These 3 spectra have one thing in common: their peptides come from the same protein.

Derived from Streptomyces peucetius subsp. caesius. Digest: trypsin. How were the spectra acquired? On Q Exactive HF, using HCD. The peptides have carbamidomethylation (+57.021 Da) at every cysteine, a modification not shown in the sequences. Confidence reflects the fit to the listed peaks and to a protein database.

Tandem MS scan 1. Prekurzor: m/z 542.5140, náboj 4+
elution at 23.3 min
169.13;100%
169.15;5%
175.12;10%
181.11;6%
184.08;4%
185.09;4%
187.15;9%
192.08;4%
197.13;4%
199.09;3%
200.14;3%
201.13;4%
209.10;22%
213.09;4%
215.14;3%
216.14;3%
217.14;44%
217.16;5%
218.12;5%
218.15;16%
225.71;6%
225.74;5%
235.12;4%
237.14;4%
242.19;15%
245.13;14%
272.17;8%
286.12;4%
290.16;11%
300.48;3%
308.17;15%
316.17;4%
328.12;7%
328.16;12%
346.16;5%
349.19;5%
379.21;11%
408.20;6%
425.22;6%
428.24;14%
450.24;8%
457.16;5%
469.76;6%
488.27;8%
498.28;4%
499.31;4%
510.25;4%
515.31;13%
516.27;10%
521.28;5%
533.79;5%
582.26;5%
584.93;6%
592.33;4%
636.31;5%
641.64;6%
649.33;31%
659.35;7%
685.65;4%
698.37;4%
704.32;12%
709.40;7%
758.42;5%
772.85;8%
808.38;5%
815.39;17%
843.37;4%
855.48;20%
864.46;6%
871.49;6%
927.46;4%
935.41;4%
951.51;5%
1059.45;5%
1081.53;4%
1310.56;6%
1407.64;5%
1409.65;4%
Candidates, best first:
- LMAVHAHPDDESSKGAATMAK [99%]
Assignments: y2 218.15 | y3 349.19 | y4 450.24 | y5 521.28 | y7 649.33 | y9 864.46 | y10 951.51 | y14 1407.64 | y14 2+ 704.32 | y15 2+ 772.85 | y16 2+ 808.38 | y17 3+ 584.93 | y19 3+ 641.64 | b2 245.13 | b3 316.17 | y2-H2O 200.14 | y2-NH3 201.13 | a2 217.14 | int. AVH 308.17 | int. PDD 328.12 | int. HAH 346.16 | int. AVHA 379.21 | int. PDDE 457.16

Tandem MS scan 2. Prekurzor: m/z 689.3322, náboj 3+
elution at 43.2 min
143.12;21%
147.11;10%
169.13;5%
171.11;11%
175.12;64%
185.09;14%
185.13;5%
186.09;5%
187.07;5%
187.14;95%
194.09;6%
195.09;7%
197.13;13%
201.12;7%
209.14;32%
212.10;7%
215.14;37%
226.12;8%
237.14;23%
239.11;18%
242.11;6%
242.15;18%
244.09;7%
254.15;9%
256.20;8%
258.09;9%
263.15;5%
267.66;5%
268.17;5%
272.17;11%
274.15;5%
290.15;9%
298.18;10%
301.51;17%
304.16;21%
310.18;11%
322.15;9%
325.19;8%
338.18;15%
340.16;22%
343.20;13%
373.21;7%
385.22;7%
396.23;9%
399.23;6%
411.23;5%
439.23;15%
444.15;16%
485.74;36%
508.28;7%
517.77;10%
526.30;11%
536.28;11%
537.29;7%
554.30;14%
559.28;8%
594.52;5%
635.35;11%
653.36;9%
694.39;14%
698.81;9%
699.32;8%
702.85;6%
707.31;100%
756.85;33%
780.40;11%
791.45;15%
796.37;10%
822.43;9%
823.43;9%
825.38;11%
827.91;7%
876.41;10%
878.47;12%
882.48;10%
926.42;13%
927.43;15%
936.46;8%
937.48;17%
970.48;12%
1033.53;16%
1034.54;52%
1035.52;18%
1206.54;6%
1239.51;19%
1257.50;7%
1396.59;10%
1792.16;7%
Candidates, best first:
- TLTTHVPCADFFETRDR [99%]
Assignments: y1 175.12 | y2 290.15 | y4 2+ 274.15 | y7 970.48 | y7 2+ 485.74 | y11 2+ 707.31 | y12 2+ 756.85 | y13 2+ 825.38 | y15 2+ 926.42 | b2 215.14 | b5 554.30 | b6 653.36 | y11-NH3 1396.59 | y11-NH3 2+ 698.81 | b2-H2O 197.13 | b3-H2O 298.18 | b4-H2O 399.23 | b5-H2O 536.28 | b6-H2O 635.35 | a2 187.14 | a5 526.30 | int. TTH-H2O 322.15 | int. THV 338.18 | int. TTH 340.16 | int. TTHV 439.23 | int. PCAD 444.15

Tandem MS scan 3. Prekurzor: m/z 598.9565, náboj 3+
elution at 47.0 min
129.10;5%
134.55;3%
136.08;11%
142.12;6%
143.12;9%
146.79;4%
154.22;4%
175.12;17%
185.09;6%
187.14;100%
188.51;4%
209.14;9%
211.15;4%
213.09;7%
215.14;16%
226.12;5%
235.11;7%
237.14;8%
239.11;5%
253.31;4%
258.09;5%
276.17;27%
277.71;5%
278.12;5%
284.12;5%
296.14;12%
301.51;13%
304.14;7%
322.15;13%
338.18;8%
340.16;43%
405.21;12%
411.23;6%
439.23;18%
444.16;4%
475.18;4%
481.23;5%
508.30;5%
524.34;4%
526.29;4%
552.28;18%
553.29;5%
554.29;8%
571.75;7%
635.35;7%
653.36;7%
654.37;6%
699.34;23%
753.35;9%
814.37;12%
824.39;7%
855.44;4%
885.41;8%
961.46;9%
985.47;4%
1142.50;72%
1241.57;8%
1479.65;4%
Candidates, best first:
- TLTTHVPCADFFETR [99%]
Assignments: y1 175.12 | y2 276.17 | y3 405.21 | y4 552.28 | y5 699.34 | y6 814.37 | y7 885.41 | y9 1142.50 | y9 2+ 571.75 | y10 1241.57 | y12 1479.65 | b2 215.14 | b5 554.29 | b6 653.36 | b6-H2O 635.35 | a2 187.14 | int. HV-CO 209.14 | int. HV 237.14 | int. TH 239.11 | int. PC 258.09 | int. TTH-H2O 322.15 | int. THV 338.18 | int. TTH 340.16 | int. PCAD 444.16

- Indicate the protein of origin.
  Mycothiol S-conjugate amidase (mca, A0ABY6IAR1).

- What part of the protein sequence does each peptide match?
  LMAVHAHPDDESSKGAATMAK (7-27), TLTTHVPCADFFETR (221-235), TLTTHVPCADFFETRDR (221-237).

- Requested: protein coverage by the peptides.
  38/293 residues (13%).